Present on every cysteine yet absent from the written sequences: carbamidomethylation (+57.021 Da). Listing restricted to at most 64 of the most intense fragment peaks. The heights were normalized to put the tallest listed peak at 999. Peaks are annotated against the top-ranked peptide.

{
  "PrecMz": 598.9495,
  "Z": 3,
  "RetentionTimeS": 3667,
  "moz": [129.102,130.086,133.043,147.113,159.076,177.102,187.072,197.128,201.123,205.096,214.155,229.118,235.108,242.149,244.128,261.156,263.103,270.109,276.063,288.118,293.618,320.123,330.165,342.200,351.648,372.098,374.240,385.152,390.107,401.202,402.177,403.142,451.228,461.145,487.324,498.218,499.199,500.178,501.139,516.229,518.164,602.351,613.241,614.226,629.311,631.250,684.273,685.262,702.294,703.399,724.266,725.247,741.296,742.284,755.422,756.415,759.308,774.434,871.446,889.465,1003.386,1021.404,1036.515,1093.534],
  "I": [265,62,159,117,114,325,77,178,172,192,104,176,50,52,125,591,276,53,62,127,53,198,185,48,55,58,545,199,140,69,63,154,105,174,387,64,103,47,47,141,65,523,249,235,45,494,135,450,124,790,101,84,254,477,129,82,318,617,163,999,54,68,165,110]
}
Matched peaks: 147.113 [y1] | 261.156 [y2] | 374.240 [y3] | 487.324 [y4] | 602.351 [y5] | 703.399 [y6] | 774.434 [y7] | 889.465 [y8] | 242.149 [b2] | 402.177 [b3] | 631.250 [b5] | 702.294 [b6] | 759.308 [b7] | 1021.404 [b9] | 129.102 [y1-H2O] | 130.086 [y1-NH3] | 244.128 [y2-NH3] | 871.446 [y8-H2O] | 385.152 [b3-NH3] | 499.199 [b4-H2O] | 500.178 [b4-NH3] | 613.241 [b5-H2O] | 614.226 [b5-NH3] | 684.273 [b6-H2O] | 685.262 [b6-NH3] | 741.296 [b7-H2O] | 742.284 [b7-NH3] | 1003.386 [b9-H2O] | 214.155 [a2] | 159.076 [int DA-CO] | 177.102 [int GF-CO] | 187.072 [int DA] | 201.123 [int DI-CO] | 205.096 [int GF] | 229.118 [int DI] | 235.108 [int FD-CO] | 263.103 [int FD] | 270.109 [int DAT-H2O] | 276.063 [int CD] | 288.118 [int DAT] | 320.123 [int GFD] | 330.165 [int TDI] | 342.200 [int DIL] | 390.107 [int CDN] | 401.202 [int ATDI] | 403.142 [int DATD] | 461.145 [int CDNA] | 133.043 [C(cam) immonium]
Possible sequences:
1) QLCDNAGFDATDILNK (99%)
Formula: C75H119N21O28S; Theoretical neutral mass: 1793.8254 Da; Cleavages seen: 13 of 15; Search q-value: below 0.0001; Protein: T-complex protein 1 subunit eta (SMACR_06061, A0A8S8ZLD2); Location: 451-466; Observed mass: 1793.827 Da; Order taken from the database: Q1-L2, D4-N5

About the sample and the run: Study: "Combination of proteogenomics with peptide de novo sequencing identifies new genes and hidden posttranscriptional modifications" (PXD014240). Species: Sordaria macrospora. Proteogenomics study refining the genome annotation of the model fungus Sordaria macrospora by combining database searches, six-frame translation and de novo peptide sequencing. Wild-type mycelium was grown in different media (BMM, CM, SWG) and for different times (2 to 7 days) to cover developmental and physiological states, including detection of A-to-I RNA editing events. Sample details: strain: R19027 (wild type); genotype: wild type; genome: PRJNA391581; material: mycelium; time: 7 days; medium: BMM liquid medium; method: trypsin digestion, pH 8. The proteins were cleaved with trypsin.